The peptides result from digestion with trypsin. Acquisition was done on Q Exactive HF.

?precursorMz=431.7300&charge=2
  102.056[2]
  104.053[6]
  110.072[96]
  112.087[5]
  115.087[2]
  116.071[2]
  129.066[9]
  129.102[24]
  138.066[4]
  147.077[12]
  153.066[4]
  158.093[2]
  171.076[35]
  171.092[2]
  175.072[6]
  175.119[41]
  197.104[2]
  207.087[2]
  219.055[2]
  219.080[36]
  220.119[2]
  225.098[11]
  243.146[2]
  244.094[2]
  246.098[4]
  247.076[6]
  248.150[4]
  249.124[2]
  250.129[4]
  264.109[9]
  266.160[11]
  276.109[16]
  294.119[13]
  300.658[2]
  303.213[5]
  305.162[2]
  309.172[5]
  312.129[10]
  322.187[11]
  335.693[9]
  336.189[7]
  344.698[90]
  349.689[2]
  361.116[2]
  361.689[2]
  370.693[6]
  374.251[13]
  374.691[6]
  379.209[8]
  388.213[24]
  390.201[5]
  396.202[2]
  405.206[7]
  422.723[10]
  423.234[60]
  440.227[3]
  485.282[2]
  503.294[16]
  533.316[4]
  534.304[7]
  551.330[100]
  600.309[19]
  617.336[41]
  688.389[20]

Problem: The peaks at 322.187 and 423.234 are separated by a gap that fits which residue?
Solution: The peaks are 101.047 apart, matching threonine (T) with residue mass 101.048.

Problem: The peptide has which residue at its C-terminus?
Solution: Arginine (R)

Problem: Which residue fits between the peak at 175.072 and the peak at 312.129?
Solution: Here the gap is 137.057, a match for histidine (H) with its residue mass of 137.059.

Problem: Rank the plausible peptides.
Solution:
1) SSHKTFR	0.99

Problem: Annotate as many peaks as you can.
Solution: 110.072 imm. H, 112.087 imm. R-NH3, 147.077 a2, 158.093 y1-NH3, 175.072 b2, 175.119 y1, 197.104 SH-CO internal, 207.087 SH-H2O internal, 225.098 SH internal, 249.124 TF internal, 266.160 HK internal, 294.119 b3-H2O, 305.162 y2-NH3, 312.129 b3, 322.187 y2, 335.693 y5-H2O^2+, 344.698 y5^2+, 379.209 y6-H2O^2+, 388.213 y6^2+, 422.723 p-H2O^2+, 423.234 y3, 440.227 b4, 533.316 y4-H2O, 534.304 y4-NH3, 551.330 y4, 688.389 y5